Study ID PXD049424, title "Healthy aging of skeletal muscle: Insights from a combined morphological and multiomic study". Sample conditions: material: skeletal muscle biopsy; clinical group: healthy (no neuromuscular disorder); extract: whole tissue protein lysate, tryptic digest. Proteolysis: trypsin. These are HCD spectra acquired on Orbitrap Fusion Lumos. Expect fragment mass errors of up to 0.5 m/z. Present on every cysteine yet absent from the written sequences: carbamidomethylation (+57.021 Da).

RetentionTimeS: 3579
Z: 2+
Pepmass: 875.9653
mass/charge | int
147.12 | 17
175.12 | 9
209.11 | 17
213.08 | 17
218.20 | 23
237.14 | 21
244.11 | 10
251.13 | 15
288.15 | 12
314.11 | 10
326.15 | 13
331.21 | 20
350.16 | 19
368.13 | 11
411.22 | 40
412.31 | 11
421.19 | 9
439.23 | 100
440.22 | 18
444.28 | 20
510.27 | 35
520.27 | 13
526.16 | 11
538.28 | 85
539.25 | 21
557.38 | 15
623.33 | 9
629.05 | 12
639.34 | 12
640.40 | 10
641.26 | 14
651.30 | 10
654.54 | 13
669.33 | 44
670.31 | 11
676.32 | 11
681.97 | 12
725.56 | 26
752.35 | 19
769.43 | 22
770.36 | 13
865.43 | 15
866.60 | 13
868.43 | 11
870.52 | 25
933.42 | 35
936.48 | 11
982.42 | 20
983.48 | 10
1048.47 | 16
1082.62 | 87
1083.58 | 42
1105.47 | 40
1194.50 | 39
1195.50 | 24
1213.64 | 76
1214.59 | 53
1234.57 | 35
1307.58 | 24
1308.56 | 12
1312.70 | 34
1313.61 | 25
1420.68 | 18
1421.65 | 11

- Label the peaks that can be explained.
  - y1 +K, 147.12
- y2 +A, 218.20
- y3 +L, 331.21
- y4 +L, 444.28
- y5 +I, 557.38
- y7 +PD, 769.43
- y8 +T, 870.52
- y10 +PD, 1082.62
- y11 +M, 1213.64
- y12 +V, 1312.70
- y13 2+ +H, 725.56
- b4, 439.23
- b5 +V, 538.28
- b6 +M, 669.33
- b9 +PDT, 982.42
- b11 +PD, 1194.50
- b12 +I, 1307.58
- b13 +L, 1420.68
- y3-NH3, 314.11
- y7-NH3, 752.35
- b4-H2O, 421.19
- b5-H2O, 520.27
- b6-H2O, 651.30
- a4, 411.22
- a5, 510.27
- a6, 641.26
- b4 isotope, 440.22
- b5 isotope, 539.25
- b6 isotope, 670.31
- y7 isotope, 770.36
- b9 isotope, 983.48
- y10 isotope, 1083.58
- b11 isotope, 1195.50
- y11 isotope, 1214.59
- b12 isotope, 1308.56
- y12 isotope, 1313.61
- b13 isotope, 1421.65

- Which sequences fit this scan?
  TSIHVMPDTPDILLAK
Confidence in the match: 0.90